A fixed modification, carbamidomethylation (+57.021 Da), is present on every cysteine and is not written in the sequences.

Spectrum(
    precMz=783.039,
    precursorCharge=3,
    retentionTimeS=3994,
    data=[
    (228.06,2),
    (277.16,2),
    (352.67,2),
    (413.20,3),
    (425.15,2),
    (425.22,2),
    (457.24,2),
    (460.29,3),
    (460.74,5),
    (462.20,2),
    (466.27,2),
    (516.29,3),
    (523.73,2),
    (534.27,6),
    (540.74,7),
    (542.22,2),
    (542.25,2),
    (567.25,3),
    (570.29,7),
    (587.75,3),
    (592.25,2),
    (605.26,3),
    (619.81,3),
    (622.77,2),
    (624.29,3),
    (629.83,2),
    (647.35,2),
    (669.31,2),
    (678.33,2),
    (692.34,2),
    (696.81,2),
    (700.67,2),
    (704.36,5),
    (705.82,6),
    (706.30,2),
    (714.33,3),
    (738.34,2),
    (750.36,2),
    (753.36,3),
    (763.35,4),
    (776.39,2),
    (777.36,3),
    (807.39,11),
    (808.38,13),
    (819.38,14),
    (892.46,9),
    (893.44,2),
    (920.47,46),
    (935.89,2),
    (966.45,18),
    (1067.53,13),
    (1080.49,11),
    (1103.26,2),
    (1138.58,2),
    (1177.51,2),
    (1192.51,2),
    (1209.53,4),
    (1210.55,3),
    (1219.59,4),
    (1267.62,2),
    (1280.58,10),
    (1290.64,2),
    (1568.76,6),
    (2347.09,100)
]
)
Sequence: RPYFDAGLFAENFDDENAKK (prob. 0.99)
Calculated mass: 2346.0917 Da
Explained intensity: 71%
Cleavages seen: 10 of 19
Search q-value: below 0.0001
Protein's organism: Flavobacterium johnsoniae
Observed mass: 2346.095 Da
Order taken from the database: R1-A6, D15-E16, N17-K20
Marked peaks: y4 = 460.29, y6 = 704.36, y7 = 819.38, y8 = 966.45, y9 = 1080.49, y9++ = 540.74, y10 = 1209.53, y10++ = 605.26, y11 = 1280.58, y12++ = 714.33, b6 = 750.36, b7 = 807.39, b8 = 920.47, b8++ = 460.74, b9 = 1067.53, b9++ = 534.27, b10 = 1138.58, b11 = 1267.62, y10-NH3 = 1192.51, y12-NH3++ = 705.82, b16-NH3++ = 935.89, a8 = 892.46, precursor-NH3+++ = 777.36, precursor = 2347.09

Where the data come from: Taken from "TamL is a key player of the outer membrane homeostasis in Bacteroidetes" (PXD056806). The sample derives from Flavobacterium johnsoniae. Sample details: medium: CYE medium. Proteolytic enzyme: trypsin. Mass spectrometer: timsTOF Pro.